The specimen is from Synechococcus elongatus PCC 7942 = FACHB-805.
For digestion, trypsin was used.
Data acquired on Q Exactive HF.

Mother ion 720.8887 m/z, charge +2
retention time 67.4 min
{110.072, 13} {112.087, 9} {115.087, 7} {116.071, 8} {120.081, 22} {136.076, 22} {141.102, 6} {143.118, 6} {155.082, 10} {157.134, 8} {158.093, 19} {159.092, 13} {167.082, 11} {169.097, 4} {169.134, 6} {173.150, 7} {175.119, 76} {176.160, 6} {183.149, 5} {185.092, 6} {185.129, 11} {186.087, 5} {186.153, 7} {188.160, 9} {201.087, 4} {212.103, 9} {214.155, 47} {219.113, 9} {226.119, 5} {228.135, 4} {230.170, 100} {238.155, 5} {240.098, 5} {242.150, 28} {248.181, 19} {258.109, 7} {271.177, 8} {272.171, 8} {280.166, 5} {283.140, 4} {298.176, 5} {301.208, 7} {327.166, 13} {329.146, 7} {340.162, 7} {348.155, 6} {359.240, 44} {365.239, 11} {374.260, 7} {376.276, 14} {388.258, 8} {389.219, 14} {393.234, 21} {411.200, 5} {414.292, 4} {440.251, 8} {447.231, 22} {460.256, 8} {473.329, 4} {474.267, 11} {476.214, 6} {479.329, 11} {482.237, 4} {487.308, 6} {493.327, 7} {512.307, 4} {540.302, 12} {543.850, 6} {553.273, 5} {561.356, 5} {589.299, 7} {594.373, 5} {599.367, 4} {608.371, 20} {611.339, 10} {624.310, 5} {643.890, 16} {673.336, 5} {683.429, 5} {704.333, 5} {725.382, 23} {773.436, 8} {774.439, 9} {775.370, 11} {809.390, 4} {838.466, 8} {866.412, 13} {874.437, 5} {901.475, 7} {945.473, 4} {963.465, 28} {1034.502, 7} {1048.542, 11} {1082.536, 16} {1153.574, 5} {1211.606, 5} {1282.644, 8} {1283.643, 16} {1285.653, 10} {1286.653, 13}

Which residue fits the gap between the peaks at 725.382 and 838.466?
The peaks are 113.084 apart, matching leucine or isoleucine (L/I) with residue mass 113.084.

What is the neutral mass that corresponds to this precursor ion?
Taking the proton mass 1.00728 off the m/z and then multiplying by 2 gives 1439.763 Da.

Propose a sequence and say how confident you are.
[+229.1629]-YFANLEDAIR
Posterior probability: 0.99

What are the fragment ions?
{"230.17": "cleaved tag", "175.12": "y1", "359.24": "y3", "725.38": "b4", "136.08": "imm Y", "120.08": "imm F", "393.23": "b1", "158.09": "y1-NH3", "1082.54": "b7", "540.30": "b2", "365.24": "a1", "474.27": "y4", "1048.54": "y9", "611.34": "b3", "112.09": "imm R-NH3", "271.18": "y2-NH3", "838.47": "b5", "901.48": "y8", "1153.57": "b8", "512.31": "a2"}

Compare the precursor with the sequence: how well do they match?
Error +1.2 ppm vs. calculated m/z 720.8879.

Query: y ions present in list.
y1, y3, y4, y8 and y9.

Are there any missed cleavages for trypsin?
No.